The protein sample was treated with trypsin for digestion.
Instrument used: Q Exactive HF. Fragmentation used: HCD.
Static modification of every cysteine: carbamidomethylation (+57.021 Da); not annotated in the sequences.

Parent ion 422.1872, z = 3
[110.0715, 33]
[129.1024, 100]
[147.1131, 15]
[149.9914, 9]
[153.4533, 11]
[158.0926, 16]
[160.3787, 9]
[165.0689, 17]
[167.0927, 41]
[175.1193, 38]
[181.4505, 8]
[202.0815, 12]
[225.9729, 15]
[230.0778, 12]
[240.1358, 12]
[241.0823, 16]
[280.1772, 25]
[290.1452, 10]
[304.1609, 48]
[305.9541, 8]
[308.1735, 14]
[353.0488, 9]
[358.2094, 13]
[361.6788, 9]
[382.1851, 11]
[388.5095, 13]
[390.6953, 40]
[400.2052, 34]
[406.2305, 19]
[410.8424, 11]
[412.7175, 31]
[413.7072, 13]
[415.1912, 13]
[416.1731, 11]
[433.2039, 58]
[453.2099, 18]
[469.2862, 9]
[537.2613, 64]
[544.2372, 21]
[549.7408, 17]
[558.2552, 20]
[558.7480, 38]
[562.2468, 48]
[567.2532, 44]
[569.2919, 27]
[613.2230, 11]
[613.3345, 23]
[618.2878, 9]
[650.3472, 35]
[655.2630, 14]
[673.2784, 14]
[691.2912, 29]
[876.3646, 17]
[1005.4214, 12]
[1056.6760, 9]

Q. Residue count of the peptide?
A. The peptide has 10 residues.

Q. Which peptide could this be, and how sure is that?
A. MKEGQEEEER, 0.99

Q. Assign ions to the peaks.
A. 158.0926 -> y1-NH3, 175.1193 -> y1, 304.1609 -> y2, 415.1912 -> y3-H2O, 416.1731 -> y3-NH3, 433.2039 -> y3, 544.2372 -> y4-H2O, 558.2552 -> y9-H2O++, 558.7480 -> y9-NH3++, 562.2468 -> y4, 567.2532 -> y9++, 673.2784 -> y5-H2O, 691.2912 -> y5, 876.3646 -> y7, 1005.4214 -> y8